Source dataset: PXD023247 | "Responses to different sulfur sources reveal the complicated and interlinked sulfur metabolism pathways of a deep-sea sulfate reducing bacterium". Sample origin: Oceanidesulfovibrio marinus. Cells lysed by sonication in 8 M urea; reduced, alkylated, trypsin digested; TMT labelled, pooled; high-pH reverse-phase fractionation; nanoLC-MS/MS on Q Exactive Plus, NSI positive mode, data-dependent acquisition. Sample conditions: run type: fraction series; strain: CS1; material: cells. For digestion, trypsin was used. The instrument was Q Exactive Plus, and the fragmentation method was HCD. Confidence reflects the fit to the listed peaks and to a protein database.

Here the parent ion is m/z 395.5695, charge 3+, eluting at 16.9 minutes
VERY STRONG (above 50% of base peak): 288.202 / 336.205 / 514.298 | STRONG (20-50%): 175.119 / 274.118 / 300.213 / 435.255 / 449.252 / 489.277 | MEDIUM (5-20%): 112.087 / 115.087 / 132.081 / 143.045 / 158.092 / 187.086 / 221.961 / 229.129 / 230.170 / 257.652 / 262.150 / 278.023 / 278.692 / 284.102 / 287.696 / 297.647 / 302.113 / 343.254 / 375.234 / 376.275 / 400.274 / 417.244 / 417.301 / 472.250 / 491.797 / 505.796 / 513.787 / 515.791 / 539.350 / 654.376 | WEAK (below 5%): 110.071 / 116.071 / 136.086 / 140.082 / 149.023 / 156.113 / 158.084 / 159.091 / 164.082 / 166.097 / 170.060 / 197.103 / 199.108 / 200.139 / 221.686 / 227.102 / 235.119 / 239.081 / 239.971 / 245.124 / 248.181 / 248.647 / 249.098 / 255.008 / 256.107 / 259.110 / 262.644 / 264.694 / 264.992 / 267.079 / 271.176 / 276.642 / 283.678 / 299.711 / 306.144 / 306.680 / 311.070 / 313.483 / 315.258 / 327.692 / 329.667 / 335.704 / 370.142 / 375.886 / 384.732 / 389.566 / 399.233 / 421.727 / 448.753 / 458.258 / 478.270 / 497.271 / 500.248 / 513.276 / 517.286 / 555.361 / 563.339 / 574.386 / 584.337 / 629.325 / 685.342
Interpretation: (+229.16)-LGRDPELR
Confidence: almost certain, 99%
Other possibilities: none
Calculated monoisotopic mass: 1183.6876 Da | Mass error: -0.8 ppm | Bond coverage: 7 of 7 | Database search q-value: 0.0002 | Order not fixed by the main ion series: none
Fragment annotation: y1 (175.119); y2 (288.202); y3 (417.244); y4 (514.298); y4²⁺ (257.652); y5 (629.325); y7²⁺ (421.727); b1 (343.254); b2 (400.274); b3²⁺ (278.692); b4²⁺ (336.205); b5²⁺ (384.732); b6²⁺ (449.252); b7²⁺ (505.796); y1-NH3 (158.092); y2-NH3 (271.176); y3-H2O (399.233); y4-NH3 (497.271); y4-H2O²⁺ (248.647); b3-NH3 (539.350); b4-NH3 (654.376); b4-NH3²⁺ (327.692); a1 (315.258); precursor-H2O³⁺ (389.566); internal-PE-CO (199.108); internal-PE (227.102); Imm-R-NH3 (112.087); intact tag (230.170)